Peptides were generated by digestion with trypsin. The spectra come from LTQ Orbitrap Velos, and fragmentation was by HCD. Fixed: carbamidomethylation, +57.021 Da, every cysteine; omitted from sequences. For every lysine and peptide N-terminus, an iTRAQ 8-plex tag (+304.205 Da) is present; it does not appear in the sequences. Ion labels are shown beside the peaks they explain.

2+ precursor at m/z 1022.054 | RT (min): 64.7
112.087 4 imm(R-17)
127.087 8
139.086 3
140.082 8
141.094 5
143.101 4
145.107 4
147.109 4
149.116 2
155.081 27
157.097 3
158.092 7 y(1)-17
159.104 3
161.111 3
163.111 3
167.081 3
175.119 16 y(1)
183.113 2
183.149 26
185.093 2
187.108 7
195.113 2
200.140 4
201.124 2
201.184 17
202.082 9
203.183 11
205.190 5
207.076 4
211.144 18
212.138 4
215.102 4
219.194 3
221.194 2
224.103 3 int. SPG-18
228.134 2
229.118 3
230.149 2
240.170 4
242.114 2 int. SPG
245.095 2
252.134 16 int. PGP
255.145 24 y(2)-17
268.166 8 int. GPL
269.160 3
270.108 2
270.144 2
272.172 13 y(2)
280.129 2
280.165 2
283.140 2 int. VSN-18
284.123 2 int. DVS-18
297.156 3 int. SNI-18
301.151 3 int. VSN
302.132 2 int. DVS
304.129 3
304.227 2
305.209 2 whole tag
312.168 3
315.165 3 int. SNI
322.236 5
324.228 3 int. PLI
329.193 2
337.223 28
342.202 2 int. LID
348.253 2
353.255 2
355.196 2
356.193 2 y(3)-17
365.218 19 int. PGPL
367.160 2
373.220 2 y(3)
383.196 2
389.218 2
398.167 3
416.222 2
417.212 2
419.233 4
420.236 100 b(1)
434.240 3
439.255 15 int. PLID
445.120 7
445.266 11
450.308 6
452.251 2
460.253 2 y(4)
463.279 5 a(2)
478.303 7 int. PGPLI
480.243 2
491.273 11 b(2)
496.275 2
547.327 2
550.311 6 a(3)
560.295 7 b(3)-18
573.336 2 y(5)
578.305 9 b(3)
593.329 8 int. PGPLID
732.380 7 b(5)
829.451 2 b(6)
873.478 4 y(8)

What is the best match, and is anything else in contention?
DASPGPLIDVSNISTPR - 99%

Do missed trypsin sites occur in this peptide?
Zero missed sites.

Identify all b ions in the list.
b1, b2, b3, b5 and b6.